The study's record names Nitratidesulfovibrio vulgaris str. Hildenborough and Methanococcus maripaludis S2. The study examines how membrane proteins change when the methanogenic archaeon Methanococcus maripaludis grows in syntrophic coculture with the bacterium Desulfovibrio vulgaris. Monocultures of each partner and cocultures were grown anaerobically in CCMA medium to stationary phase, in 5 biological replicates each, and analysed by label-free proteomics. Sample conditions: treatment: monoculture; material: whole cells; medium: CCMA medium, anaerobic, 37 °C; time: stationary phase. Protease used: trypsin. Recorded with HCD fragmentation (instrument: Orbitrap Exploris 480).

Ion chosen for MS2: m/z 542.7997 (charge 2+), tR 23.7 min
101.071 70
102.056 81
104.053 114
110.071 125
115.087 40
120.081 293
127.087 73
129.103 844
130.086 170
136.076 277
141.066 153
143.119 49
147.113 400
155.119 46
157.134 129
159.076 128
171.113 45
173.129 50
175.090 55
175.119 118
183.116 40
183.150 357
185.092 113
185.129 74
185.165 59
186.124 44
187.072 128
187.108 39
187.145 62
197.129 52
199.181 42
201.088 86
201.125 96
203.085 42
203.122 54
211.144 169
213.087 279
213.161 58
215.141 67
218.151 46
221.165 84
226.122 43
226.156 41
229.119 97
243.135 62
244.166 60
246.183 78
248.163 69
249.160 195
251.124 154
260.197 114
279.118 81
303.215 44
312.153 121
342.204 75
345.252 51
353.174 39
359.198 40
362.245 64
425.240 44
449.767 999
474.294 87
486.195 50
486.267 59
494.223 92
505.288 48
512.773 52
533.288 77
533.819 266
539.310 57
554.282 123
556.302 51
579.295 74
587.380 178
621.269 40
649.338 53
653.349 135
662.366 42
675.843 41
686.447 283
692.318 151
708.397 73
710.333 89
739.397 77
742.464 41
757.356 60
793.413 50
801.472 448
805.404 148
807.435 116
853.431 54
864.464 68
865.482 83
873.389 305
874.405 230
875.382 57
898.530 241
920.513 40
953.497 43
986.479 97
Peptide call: ADPDVIEVVK
How sure: firm
Runners-up: -
Molecular formula: C48H81N11O17; Monoisotopic mass: 1083.5812 Da; Mass error: +3.4 ppm; Share of listed intensity explained: 37%; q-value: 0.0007; Protein: Methyl-coenzyme M reductase subunit gamma (mcrG, Q6LWZ6); Protein positions: 230-239; Neutral mass: 1083.585 Da
Annotation: 102.06 (E immonium) | 129.10 (y1-18) | 130.09 (y1-17) | 147.11 (y1) | 159.08 (a2) | 187.07 (b2) | 246.18 (y2) | 342.20 (VIE internal) | 345.25 (y3) | 425.24 (PDVI internal) | 449.77 (y8(2+)) | 474.29 (y4) | 554.28 (PDVIE internal) | 587.38 (y5) | 653.35 (PDVIEV internal) | 686.45 (y6) | 801.47 (y7) | 898.53 (y8)